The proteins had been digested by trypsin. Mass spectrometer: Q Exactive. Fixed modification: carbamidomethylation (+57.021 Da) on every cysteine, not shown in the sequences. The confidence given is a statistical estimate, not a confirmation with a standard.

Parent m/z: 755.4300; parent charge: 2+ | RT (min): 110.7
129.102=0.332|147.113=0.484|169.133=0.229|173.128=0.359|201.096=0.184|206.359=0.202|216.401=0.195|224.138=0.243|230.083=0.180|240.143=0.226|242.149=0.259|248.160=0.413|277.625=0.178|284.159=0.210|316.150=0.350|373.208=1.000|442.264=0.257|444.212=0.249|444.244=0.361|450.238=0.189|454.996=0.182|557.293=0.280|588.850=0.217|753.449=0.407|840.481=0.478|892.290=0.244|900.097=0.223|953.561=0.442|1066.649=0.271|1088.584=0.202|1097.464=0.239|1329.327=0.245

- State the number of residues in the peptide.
  14 residues in total.

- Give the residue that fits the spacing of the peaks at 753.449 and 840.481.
  Gap of 87.032 observed, consistent with residue mass 87.032 for serine (S).

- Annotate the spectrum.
  129.102 [y1-H2O] | 147.113 [y1] | 242.149 [internal IQ] | 284.159 [internal SPV] | 316.150 [b3] | 373.208 [y3] | 442.264 [internal QLLS] | 444.212 [b4] | 444.244 [y4] | 557.293 [b5] | 588.850 [y11-H2O^2+] | 753.449 [y7] | 840.481 [y8] | 953.561 [y9] | 1066.649 [y10]

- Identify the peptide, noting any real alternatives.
  SDIQLLSPVLAPEK
Assignment confidence: near certain

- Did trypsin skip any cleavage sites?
  The peptide contains none.

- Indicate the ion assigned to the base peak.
  mz=373.208; ion=y3; description=the last 3 residues (PEK), charge 1+